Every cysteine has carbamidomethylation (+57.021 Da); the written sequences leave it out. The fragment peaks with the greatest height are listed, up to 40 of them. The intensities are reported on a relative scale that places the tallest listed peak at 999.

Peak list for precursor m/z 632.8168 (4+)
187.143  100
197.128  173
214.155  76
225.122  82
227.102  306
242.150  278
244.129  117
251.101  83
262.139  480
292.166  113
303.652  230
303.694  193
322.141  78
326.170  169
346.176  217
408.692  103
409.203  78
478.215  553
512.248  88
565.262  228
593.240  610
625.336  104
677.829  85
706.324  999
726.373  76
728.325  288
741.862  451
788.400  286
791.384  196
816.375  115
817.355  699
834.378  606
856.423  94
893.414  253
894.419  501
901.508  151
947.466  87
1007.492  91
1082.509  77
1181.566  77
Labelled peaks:
m/z 262.139: y2 +DK
m/z 478.215: y4 +SE
m/z 593.240: y5 +D
m/z 706.324: y6 +L
m/z 834.378: y7 +Q
m/z 947.466: y8 +I
m/z 788.400: y14^2+
m/z 322.141: b3 +SAY
m/z 565.262: b5 +KD
m/z 728.325: b6 +Y
m/z 856.423: b7 +K
m/z 1082.509: b9 +PE
m/z 1181.566: b10 +V
m/z 741.862: b13^2+ +TAQ(deam)
m/z 791.384: b14^2+ +V
m/z 244.129: y2-H2O
m/z 816.375: y7-H2O
m/z 817.355: y7-NH3
m/z 408.692: y7-H2O^2+
m/z 214.155: int. IQ-CO
m/z 227.102: int. PE
m/z 242.150: int. IQ
m/z 292.166: int. YK
m/z 326.170: int. PEV
ID: SAYKDYKPEVTAQ(deam)VIQLDSEDK 75%; else something else 25%
Neutral mass: 2527.238 Da

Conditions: Species: Streptococcus mutans serotype C. The digestion used trypsin. The spectra were recorded on Q Exactive HF.